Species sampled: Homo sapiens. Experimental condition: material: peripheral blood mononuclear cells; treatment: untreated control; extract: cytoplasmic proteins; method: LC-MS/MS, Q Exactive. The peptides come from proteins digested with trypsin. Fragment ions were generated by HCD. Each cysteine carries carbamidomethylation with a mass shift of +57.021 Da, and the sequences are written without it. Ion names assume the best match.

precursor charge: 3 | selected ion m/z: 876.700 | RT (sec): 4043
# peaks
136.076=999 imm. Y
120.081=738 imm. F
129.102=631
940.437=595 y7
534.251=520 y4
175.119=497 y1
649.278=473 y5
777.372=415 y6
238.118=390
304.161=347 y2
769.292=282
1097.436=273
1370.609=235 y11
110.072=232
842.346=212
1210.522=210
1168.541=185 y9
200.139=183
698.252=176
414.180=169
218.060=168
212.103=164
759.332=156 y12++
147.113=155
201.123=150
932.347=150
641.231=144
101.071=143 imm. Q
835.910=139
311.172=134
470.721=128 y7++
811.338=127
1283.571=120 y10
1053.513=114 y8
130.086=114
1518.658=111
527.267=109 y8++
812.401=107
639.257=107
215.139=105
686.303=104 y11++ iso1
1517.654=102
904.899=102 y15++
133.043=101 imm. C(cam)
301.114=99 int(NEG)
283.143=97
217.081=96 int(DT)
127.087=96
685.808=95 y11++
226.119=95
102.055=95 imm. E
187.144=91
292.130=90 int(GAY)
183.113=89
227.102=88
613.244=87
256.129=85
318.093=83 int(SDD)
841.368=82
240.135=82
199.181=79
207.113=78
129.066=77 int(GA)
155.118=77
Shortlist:
- (ac)-M(ox)VQCNEGAYFSDDIYKDTEER (0.99)
PTMs: acetylation on the N-terminus and oxidation on M1
Monoisotopic mass: 2627.0792 Da
Share of listed intensity explained: 53%
Backbone bonds with an ion: 12 of 20
Organism: Homo sapiens
Precursor neutral mass: 2627.078 Da